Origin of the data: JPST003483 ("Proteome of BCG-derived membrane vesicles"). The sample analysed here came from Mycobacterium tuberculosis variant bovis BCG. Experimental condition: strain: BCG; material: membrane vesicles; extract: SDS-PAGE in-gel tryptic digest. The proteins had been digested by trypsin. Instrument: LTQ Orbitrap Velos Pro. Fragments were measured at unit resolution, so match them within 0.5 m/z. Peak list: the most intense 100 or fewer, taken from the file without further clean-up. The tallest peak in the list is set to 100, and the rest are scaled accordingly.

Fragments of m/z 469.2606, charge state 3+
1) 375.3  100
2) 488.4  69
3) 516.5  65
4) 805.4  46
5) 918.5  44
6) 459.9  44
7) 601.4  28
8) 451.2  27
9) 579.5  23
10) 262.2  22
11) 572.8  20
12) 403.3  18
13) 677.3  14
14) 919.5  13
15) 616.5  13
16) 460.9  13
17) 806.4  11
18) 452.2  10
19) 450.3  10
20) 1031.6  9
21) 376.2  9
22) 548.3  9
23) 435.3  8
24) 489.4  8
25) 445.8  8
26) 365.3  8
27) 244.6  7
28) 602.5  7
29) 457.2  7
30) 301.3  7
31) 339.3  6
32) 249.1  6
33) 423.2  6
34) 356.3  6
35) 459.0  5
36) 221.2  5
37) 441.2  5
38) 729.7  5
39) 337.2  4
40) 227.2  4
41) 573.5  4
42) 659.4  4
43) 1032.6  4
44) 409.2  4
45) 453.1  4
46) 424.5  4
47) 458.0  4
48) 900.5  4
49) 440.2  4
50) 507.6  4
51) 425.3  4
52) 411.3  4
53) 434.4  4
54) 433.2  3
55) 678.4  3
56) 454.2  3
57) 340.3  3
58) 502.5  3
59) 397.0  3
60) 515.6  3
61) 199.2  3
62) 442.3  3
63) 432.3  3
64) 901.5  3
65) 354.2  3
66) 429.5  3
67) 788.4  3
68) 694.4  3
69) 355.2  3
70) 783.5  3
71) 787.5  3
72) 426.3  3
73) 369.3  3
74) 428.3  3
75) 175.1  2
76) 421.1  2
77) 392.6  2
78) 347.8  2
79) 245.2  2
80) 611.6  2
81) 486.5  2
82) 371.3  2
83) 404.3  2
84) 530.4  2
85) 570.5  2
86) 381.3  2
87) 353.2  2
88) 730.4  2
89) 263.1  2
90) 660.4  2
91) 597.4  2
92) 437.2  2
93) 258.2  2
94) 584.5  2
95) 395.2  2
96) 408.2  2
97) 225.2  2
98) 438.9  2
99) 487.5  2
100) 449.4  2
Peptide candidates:
1. TFGELEQLLLSR	secure
Modified residues: none | Formula: C63H104N16O20 | Error: -0.9 ppm | Cleavages seen: 9 of 11 | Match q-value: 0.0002 | Protein: ESX-3 secretion system protein EccC3 (eccC3, P9WNA9) | Protein's organism: Mycobacterium tuberculosis | Neutral mass: 1404.760 Da | Order taken from the database: T1-F2, G3-E4
Peak identities:
175.1,y1
221.2,a2
249.1,b2
262.2,y2
365.3,y6 2+
375.3,y3
376.2,y3 iso1
403.3,b7 2+
435.3,b4
459.9,b8 2+
488.4,y4
489.4,y4 iso1
516.5,b9 2+
548.3,b5
572.8,b10 2+
579.5,y10 2+
601.4,y5
602.5,y5 iso1
616.5,b11 2+
677.3,b6
678.4,b6 iso1
805.4,b7
806.4,b7 iso1
900.5,b8-H2O
918.5,b8
919.5,b8 iso1
1031.6,b9
1032.6,b9 iso1